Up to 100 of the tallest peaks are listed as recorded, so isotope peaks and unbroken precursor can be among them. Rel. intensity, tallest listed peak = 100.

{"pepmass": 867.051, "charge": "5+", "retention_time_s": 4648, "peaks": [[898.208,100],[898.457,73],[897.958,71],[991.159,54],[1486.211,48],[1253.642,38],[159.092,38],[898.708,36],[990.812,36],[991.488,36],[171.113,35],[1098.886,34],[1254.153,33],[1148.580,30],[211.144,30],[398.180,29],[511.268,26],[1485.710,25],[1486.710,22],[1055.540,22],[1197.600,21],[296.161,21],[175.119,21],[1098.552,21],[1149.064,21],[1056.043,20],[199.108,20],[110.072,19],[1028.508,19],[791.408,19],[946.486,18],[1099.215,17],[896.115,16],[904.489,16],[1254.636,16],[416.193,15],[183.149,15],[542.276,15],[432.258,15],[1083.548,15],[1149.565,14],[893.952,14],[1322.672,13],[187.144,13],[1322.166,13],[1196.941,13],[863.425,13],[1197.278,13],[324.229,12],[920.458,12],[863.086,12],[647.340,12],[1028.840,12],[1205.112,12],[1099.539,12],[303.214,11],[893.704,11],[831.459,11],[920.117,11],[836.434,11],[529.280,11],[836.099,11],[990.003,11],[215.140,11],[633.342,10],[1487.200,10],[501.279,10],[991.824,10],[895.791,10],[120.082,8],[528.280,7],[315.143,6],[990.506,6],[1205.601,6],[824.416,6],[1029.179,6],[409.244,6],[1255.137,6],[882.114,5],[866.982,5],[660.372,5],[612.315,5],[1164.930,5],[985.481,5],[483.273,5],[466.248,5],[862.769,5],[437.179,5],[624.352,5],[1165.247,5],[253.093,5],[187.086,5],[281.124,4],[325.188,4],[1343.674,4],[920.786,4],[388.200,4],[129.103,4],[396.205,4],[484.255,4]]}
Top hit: AGWTIITPPTPIIPDDHPLWMSSK(+42.01)WLSMNVLMLDEKR
Conf.: 55%
Peak annotations:
| m/z | ion |
|---|---|
| 175.12 | y_1 |
| 303.21 | y_2 |
| 432.26 | y_3 |
| 660.37 | y_5 |
| 791.41 | y_6 |
| 396.21 | y_6^2 |
| 904.49 | y_7 |
| 946.49 | y_15^2 |
| 990.00 | y_16^2 |
| 1055.54 | y_17^2 |
| 1148.58 | y_18^2 |
| 1205.11 | y_19^2 |
| 1253.64 | y_20^2 |
| 836.10 | y_20^3 |
| 1322.17 | y_21^2 |
| 920.12 | y_22^3 |
| 1485.71 | y_24^2 |
| 990.81 | y_24^3 |
| 1098.55 | y_27^3 |
| 1196.94 | y_30^3 |
| 315.14 | b_3 |
| 416.19 | b_4 |
| 529.28 | b_5 |
| 1028.51 | b_27^3 |
| 1343.67 | b_35^3 |
| 398.18 | b_4-H2O |
| 511.27 | b_5-H2O |
| 624.35 | b_6-H2O |
| 388.20 | a_4 |
| 501.28 | a_5 |
| 171.11 | internal TP-CO |
| 183.15 | internal PI-CO |
| 187.14 | internal TI-CO |
| 199.11 | internal TP |
| 211.14 | internal PI |
| 215.14 | internal TI |
| 253.09 | internal DH |
| 296.16 | internal TPP |
| 324.23 | internal PII |
| 409.24 | internal ITPP |
| 110.07 | imm. H |
| 159.09 | imm. W |
| 836.43 | y_20^3 13C |
| 920.46 | y_22^3 13C |
| 920.79 | y_22^3 13C2 |
| 990.51 | y_16^2 13C |
| 1028.84 | b_27^3 13C |
| 1029.18 | b_27^3 13C2 |
| 1056.04 | y_17^2 13C |
| 1098.89 | y_27^3 13C |
| 1099.22 | y_27^3 13C2 |
| 1197.28 | y_30^3 13C |
| 1254.15 | y_20^2 13C |
| 1322.67 | y_21^2 13C |
| 1486.21 | y_24^2 13C |
| 1486.71 | y_24^2 13C2 |
| 1487.20 | y_24^2 13C3 |

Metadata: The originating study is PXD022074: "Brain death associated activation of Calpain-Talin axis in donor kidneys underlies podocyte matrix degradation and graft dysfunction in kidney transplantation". The origin of the sample is Homo sapiens. Experimental condition: run type: fraction series; material: kidney cortex biopsy, pooled; fraction: gel slice 15. Digestion: trypsin. The instrument was Q Exactive HF.